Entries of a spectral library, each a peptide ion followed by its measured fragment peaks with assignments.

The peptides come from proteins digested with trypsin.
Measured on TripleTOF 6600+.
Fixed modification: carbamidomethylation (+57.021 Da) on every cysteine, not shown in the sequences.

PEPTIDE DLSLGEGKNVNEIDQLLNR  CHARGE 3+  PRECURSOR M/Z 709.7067
155.0819	167	?
173.1232	167	?
201.1238	668	a2
228.1367	167	?
229.1149	417	b2
244.0926	250	NE internal
272.1325	167	y2-NH3
289.1572	167	y2
298.1372	167	b3-H2O
299.1385	167	?
316.1502	505	b3
355.1632	167	?
402.2409	666	y3
415.2565	167	?
454.2122	83	?
454.2451	83	?
482.1978	250	?
486.2112	167	?
515.3282	334	y4
565.2830	167	?
590.1940	167	?
608.3381	197	?
628.7982	167	b12²⁺
639.2936	167	?
642.3052	167	?
643.3897	334	y5
652.7383	167	?
757.4216	167	?
758.4186	999	y6
764.3394	167	?
767.4240	167	?
841.4255	417	y15-NH3²⁺
850.4487	253	?
871.5001	501	y7
941.4842	167	y17-NH3²⁺
950.0030	501	y17²⁺
950.5179	334	?
974.5018	167	?
996.4979	167	b10-NH3
1013.5299	193	b10
1034.9924	167	?
1114.5861	334	y9
1115.5706	167	?
1127.5815	167	b11
1177.6445	83	?
1185.5580	167	?
1205.5942	167	?
1205.6530	167	?
1240.5834	167	?
1257.5907	167	?
1327.6909	250	y11
1327.7601	83	?
1467.7128	167	b14-NH3
1475.6477	76	?
1698.8787	731	y15
1811.9504	501	y16
Probability correct: 0.99

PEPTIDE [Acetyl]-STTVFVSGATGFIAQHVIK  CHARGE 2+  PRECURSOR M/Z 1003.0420
129.1072	57	?
147.1175	57	?
169.1263	24	?
170.1215	24	?
173.1319	24	?
177.0647	24	?
203.1094	24	?
218.0931	24	?
296.1276	57	?
314.1322	313	b3-H2O
332.1461	171	b3
344.2012	57	?
359.2710	57	y3
371.1349	342	?
411.8894	28	?
411.9234	28	?
413.2023	569	b4-H2O
431.2110	398	b4
442.1746	400	?
496.3267	114	y4
513.2083	199	?
547.3147	57	?
554.3264	57	?
578.2878	597	b5
624.3854	85	y5
677.3513	199	b6
695.4197	171	y6
714.3955	57	y14²⁺
746.3539	57	?
754.3723	57	?
764.3699	57	b7
808.5251	85	?
837.4647	85	y16²⁺
892.4338	57	b9
943.3771	57	?
955.5619	57	y8
968.4193	57	?
993.4943	57	b10
994.0347	57	precursor-H2O²⁺
996.8398	57	?
1012.5864	228	y9
1084.9929	57	?
1113.6467	314	y10
1134.5326	57	?
1174.5782	85	?
1182.6129	85	?
1184.0826	142	?
1184.6826	87	y11
1241.6885	352	y12
1241.7675	86	?
1282.6243	114	?
1283.1436	171	?
1283.5891	28	?
1310.7426	57	y13-H2O
1328.7390	999	y13
1427.8149	238	y14
1458.7546	57	?
1486.6332	25	?
2365.1416	964	?
2493.2561	57	?
Probability correct: 0.99